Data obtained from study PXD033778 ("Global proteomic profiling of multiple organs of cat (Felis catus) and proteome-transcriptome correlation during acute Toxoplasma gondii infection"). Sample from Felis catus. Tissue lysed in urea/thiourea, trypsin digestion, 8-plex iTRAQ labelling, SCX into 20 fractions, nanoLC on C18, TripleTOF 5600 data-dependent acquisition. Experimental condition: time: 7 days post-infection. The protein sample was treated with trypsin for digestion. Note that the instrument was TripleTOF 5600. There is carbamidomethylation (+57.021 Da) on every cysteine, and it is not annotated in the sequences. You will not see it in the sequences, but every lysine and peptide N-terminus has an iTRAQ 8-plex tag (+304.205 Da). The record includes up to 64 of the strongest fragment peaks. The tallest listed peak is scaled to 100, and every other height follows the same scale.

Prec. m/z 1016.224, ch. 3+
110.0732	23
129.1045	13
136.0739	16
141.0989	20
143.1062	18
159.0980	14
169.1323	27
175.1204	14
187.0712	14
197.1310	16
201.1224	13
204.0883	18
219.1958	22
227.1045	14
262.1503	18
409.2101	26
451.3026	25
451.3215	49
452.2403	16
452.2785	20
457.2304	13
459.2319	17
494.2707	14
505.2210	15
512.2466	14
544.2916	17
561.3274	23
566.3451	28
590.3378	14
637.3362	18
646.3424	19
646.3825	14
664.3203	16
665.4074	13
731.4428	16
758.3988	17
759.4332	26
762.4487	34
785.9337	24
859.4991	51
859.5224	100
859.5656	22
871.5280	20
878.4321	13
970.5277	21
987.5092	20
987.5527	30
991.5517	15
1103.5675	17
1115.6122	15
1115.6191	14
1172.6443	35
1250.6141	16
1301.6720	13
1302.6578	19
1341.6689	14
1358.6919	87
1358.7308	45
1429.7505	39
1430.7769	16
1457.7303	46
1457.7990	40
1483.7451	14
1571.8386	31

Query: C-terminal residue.
The residue is lysine (K).

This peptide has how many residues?
22 residues in total.

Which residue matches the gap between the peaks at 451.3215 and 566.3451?
Peak-to-peak difference 115.0236; matches aspartate (D), residue mass 115.0269.

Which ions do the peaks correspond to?
imm(H): 110.07
y1: 451.32
b1: 452.28
y2: 566.35
y3: 665.41
a4: 731.44
b4: 759.43
b12^2: 785.93
y5: 859.52
b6: 987.55
y7: 1103.57
b7: 1115.61
b8: 1172.64
b9: 1301.67
b10-17: 1341.67
b10: 1358.69

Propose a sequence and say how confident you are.
FHGILDQGEGVLIIFDEPPVDK
Confidence: almost certain

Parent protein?
PCI domain-containing protein (PSMD11, A0ABI7XZ17), residues 374 to 395.

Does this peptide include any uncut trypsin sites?
No, none.

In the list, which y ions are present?
y1, y2, y3, y5 and y7.

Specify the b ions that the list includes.
b1, b4, b6, b7, b8, b9, b10 and b12.